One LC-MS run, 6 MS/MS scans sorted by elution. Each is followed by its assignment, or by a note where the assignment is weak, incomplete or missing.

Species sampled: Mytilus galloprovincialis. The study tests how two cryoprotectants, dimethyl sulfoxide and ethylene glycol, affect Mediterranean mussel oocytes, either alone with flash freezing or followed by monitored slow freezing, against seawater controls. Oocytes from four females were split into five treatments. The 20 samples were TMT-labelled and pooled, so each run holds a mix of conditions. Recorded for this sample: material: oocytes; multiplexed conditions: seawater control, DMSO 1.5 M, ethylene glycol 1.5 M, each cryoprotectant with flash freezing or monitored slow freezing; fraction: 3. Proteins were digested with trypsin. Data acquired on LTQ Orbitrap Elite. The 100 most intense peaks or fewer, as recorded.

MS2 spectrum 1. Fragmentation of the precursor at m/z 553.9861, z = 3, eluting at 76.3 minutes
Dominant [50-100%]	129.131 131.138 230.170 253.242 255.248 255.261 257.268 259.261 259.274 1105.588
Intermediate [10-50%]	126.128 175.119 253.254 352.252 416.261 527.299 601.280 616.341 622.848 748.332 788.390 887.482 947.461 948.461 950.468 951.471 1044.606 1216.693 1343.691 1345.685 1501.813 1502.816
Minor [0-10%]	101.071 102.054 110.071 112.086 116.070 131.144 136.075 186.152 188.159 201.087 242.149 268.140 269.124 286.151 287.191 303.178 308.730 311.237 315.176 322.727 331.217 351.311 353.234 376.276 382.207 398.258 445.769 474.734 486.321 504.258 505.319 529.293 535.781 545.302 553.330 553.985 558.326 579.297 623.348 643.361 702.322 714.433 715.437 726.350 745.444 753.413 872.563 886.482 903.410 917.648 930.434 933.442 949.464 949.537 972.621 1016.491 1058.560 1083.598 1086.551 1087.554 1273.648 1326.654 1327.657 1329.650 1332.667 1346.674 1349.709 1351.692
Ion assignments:
mz,ion
175.119,y1 +R
303.178,y2 +Q
416.261,y3 +L
545.302,y4 +E
616.341,y5 +A
788.390,y7 +GN(deam)
903.410,y8 +D
1016.491,y9 +L
287.191,b1 +(tmt)-G
322.727,b2 2+ +K(tmt)
872.563,b4 +LD
1044.606,b6 +GN(deam)
558.326,b7 2+ +A
622.848,b8 2+ +E
286.151,y2-NH3
553.985,parent 3+
101.071,Q immonium
102.054,E immonium
112.086,R-NH3 immonium
230.170,intact tag
126.128,reporter ion
129.131,reporter ion
131.138,reporter ion
131.144,reporter ion
623.348,b8 2+ M+1
Best candidate: (tmt)-GK(tmt)LDGN(deam)AELQR
Probability: 0.99
Lower-ranked matches: n/a
Formula: C65[13C]8H124N18[15N]2O23
Monoisotopic mass: 1658.9357 Da

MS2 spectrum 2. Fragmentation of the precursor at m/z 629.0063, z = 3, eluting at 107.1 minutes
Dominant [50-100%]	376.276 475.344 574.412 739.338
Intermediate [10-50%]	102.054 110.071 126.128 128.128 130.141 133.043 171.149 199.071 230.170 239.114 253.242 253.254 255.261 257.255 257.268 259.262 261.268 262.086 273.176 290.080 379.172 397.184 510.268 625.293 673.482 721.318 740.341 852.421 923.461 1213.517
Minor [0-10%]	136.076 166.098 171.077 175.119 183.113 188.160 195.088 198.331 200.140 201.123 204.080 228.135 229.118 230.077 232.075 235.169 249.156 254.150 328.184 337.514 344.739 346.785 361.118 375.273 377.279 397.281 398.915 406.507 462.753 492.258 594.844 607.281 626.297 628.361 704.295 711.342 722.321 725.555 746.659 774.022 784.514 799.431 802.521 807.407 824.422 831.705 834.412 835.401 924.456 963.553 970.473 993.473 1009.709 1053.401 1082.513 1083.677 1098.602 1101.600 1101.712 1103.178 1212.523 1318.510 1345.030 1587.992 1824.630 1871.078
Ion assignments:
mz,ion
376.276,y1 +K(tmt)
475.344,y2 +V
574.412,y3 +V
673.482,y4 +V
802.521,y5 +E
239.114,b2 +HT
397.184,b4 +GT
510.268,b5 +I
625.293,b6 +D
739.338,b7 +N
852.421,b8 +L
923.461,b9 +A
1212.523,b11 +C(cam)E
784.514,y5-H2O
379.172,b4-H2O
492.258,b5-H2O
607.281,b6-H2O
834.412,b8-H2O
835.401,b8-NH3
711.342,a7
824.422,a8
200.140,int(NL-CO)
201.123,int(ID-CO)
204.080,int(AC(cam)-CO)
228.135,int(NL)
229.118,int(ID)
230.077,int(DN)
232.075,int(AC(cam))
262.086,int(C(cam)E-CO)
290.080,int(C(cam)E)
328.184,int(EVV)
361.118,int(AC(cam)E)
102.054,E immonium
110.071,H immonium
133.043,C(cam) immonium
230.170,intact tag
126.128,reporter ion
128.128,reporter ion
130.141,reporter ion
377.279,y1 M+1
626.297,b6 M+1
740.341,b7 M+1
924.456,b9 M+1
1213.517,b11 M+1
Best candidate: HTGTIDNLAC(cam)EVVVK(tmt)
Probability: 0.99
Lower-ranked matches: n/a
Formula: C78[13C]4H138N21[15N]O26S
Monoisotopic mass: 1883.9978 Da

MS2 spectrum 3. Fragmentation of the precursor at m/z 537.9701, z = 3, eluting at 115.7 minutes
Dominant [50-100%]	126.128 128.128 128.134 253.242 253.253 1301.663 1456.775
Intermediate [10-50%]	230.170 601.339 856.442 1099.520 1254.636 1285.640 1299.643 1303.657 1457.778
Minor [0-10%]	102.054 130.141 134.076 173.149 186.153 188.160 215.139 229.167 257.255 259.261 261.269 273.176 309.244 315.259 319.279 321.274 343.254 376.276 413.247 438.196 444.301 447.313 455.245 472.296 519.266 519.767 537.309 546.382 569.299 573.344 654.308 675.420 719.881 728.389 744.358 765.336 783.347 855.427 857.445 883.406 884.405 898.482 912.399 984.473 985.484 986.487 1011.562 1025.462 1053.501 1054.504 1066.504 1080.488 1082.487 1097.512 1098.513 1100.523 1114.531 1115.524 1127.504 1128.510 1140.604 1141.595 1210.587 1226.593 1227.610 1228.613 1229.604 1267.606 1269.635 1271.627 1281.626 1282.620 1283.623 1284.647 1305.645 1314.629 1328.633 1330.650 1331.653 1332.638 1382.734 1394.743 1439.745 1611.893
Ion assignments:
mz,ion
376.276,y1 +K(tmt)
546.382,y3 +IG
898.482,y6 +SE(na)N
1011.562,y7 +L
1140.604,y8 +E
343.254,b1 +(tmt)-I
472.296,b2 +E
601.339,b3 +E
315.259,a1
444.301,a2
573.344,a3
1611.893,parent
102.054,E immonium
230.170,intact tag
126.128,reporter ion
128.128,reporter ion
128.134,reporter ion
130.141,reporter ion
Best candidate: (tmt)-IEELSENIGK(tmt) and a sodium ion in place of a proton (+21.982 Da), position not fixed by the fragments
Probability: 0.40
Lower-ranked matches: none of these [0.60]

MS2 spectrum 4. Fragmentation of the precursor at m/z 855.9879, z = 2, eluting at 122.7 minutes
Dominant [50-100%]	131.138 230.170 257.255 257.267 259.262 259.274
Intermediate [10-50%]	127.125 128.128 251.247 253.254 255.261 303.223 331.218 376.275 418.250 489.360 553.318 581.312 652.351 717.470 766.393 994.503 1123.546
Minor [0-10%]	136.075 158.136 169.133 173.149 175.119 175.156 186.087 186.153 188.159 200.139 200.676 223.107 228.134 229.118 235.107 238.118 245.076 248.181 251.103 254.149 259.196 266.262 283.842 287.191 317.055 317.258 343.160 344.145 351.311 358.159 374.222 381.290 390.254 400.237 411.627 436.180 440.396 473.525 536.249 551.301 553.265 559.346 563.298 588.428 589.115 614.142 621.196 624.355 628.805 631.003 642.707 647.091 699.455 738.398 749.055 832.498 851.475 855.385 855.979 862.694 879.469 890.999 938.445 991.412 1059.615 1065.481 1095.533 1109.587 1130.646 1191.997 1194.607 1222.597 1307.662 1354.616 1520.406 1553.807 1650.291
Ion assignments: nothing assigned
Best candidate: no confident match

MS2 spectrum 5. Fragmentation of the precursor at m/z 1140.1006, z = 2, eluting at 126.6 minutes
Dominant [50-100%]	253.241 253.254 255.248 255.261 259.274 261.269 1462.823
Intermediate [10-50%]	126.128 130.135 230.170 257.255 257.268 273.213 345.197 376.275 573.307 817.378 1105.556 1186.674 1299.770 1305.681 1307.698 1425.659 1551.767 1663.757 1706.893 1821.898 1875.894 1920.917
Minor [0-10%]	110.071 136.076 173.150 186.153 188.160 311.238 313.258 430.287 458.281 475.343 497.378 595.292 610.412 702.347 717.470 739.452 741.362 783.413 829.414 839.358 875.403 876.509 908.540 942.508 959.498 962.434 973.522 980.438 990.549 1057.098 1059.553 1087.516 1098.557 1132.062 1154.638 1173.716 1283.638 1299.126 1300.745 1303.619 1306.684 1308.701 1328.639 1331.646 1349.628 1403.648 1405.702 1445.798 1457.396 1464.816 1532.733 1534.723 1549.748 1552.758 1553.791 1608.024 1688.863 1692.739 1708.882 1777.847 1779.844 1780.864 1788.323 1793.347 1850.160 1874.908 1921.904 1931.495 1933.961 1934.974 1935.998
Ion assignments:
mz,ion
376.275,y1 +K(tmt)
475.343,y2 +V
739.452,y4 +E(na)L
876.509,y5 +H
990.549,y6 +N
1186.674,y8 +PV
1299.770,y9 +L
1462.823,y10 +Y
1706.893,y12 +ED
1821.898,y13 +D
345.197,b1 +(tmt)-D
458.281,b2 +I
573.307,b3 +D
702.347,b4 +E
817.378,b5 +D
980.438,b6 +Y
973.522,y6-NH3
1445.798,y10-NH3
1688.863,y12-H2O
959.498,y14-NH3 2+
962.434,b6-H2O
430.287,a2
110.071,H immonium
136.076,Y immonium
230.170,intact tag
126.128,reporter ion
130.135,reporter ion
Best candidate: (tmt)-DIDEDYLPVNHELVK(tmt) and a sodium ion in place of a proton (+21.982 Da), position not fixed by the fragments
Probability: 0.90
Lower-ranked matches: n/a

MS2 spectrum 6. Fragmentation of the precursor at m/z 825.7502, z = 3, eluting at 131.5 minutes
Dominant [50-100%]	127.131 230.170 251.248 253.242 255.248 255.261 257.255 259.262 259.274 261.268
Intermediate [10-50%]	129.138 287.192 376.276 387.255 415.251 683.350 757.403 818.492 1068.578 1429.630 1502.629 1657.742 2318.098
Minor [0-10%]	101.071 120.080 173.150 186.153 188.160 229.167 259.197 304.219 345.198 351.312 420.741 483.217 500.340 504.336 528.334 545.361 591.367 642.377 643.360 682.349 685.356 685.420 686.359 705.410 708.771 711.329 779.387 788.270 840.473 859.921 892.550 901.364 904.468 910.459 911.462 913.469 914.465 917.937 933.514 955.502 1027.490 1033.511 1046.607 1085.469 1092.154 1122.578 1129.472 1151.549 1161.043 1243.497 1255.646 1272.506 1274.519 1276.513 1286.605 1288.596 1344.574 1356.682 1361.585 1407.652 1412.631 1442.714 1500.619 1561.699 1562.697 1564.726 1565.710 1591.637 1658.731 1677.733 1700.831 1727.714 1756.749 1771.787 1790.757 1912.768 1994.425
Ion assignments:
mz,ion
376.276,y1 +K(tmt)
504.336,y2 +Q
591.367,y3 +S
705.410,y4 +N
818.492,y5 +I
933.514,y6 +D
1046.607,y7 +I
1442.714,y11
859.921,y13 2+ +FE
287.192,b1 +(tmt)-G
415.251,b2 +Q
528.334,b3 +L
642.377,b4 +N
757.403,b5 +D
904.468,b6 +F
1033.511,b7 +E
1429.630,b11
1657.742,b13 +ID
1700.831,y13-H2O
1412.631,b11-NH3
259.197,a1
387.255,a2
500.340,a3
101.071,Q immonium
120.080,F immonium
230.170,intact tag
127.131,reporter ion
129.138,reporter ion
Best candidate: (tmt)-GQLNDFESTADIDINSQK(tmt) and a sodium ion in place of a proton (+21.982 Da), position not fixed by the fragments
Probability: 0.90
Lower-ranked matches: n/a